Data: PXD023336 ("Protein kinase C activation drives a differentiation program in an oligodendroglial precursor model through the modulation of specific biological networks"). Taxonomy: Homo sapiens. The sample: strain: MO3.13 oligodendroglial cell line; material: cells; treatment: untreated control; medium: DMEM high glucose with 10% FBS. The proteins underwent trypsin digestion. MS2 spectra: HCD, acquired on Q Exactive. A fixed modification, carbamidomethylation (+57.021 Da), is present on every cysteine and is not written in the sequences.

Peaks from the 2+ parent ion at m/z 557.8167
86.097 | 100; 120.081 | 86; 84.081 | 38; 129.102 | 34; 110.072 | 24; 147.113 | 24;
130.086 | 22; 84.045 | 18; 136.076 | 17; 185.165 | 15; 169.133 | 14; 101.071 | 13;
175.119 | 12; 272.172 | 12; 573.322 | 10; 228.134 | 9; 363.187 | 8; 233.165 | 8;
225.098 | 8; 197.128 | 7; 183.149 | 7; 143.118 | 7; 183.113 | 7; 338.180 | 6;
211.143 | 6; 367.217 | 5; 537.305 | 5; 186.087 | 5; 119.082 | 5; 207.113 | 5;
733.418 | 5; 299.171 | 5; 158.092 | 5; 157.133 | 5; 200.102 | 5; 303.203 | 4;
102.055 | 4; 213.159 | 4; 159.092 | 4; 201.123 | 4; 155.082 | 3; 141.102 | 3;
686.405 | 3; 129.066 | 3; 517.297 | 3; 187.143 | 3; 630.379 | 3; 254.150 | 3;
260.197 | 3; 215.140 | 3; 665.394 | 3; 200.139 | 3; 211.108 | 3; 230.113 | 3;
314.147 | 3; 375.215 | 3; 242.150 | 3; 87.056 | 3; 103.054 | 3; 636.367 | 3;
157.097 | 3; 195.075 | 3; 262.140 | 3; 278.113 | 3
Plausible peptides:
  FLSHLVDGVK, 85%
  YLAHLEQLK, 5%
PTMs: none | Calculated monoisotopic mass: 1113.6182 Da | Bonds covered: 4 of 9 | Protein: Exportin-7 (XPO7, Q9UIA9) | Location: 303-312 | Protein's organism: Homo sapiens | Order not fixed by the main ion series: F1-H4, V6-D7, G8-V9
Peaks accounted for (first sequence):
  147.113 y1
  303.203 y3
  517.297 y5
  630.379 y6
  129.102 y1-H2O
  130.086 y1-NH3
  375.215 y7-H2O^2
  233.165 a2
  157.097 internal GV
  183.113 internal LS-H2O
  185.165 internal LV-CO
  201.123 internal LS
  213.159 internal LV
  225.098 internal SH
  338.180 internal LSH
  84.081 imm. K-NH3
  86.097 imm. L/I
  110.072 imm. H
  120.081 imm. F